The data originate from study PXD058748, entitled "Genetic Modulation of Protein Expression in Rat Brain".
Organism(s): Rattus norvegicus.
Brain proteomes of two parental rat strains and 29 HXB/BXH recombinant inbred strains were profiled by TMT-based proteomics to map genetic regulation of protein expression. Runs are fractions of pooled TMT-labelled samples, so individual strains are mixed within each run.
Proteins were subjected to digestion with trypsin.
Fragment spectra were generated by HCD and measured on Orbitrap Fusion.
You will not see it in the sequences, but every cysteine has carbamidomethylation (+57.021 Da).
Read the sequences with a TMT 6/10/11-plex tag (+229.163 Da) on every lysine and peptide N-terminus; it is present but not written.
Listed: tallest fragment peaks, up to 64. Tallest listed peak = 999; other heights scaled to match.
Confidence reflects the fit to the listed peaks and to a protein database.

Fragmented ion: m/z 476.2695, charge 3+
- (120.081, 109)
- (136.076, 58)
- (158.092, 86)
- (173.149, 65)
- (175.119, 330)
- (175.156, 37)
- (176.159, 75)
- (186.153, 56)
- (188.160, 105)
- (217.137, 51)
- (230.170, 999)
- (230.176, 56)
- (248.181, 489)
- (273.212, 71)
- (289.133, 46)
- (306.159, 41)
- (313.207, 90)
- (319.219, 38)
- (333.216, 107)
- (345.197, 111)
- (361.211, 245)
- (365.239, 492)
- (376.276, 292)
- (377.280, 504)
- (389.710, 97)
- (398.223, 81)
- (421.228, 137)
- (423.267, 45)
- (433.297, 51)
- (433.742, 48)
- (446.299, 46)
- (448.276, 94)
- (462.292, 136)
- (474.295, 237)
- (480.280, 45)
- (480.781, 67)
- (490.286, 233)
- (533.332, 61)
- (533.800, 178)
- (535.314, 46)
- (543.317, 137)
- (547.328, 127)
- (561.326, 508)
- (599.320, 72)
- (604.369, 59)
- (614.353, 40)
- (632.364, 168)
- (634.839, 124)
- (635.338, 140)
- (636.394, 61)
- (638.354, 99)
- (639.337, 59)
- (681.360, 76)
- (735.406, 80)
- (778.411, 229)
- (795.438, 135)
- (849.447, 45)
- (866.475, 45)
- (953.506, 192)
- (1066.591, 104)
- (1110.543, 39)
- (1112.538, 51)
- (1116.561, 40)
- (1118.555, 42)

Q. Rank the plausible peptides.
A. MATVYAITATR (confidence 0.98)

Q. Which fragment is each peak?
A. 136.08: immonium Y, 158.09: y1-NH3, 175.12: y1, 230.17: whole tag, 333.22: a1, 361.21: b1, 389.71: y7-NH3^2, 398.22: y7^2, 533.80: y10^2, 604.37: a4, 614.35: b4-H2O, 632.36: b4, 778.41: y7-NH3, 795.44: b5, 866.48: b6, 1066.59: y10

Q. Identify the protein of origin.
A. glyceraldehyde-3-phosphate dehydrogenase (phosphorylating) (rCG_31824, A6JN66), residues 1 to 11.

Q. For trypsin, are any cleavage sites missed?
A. There are none.

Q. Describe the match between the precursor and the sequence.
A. The calculated m/z comes out at 476.2690, for an error of +1.0 ppm.

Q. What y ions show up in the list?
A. y1, y7 and y10.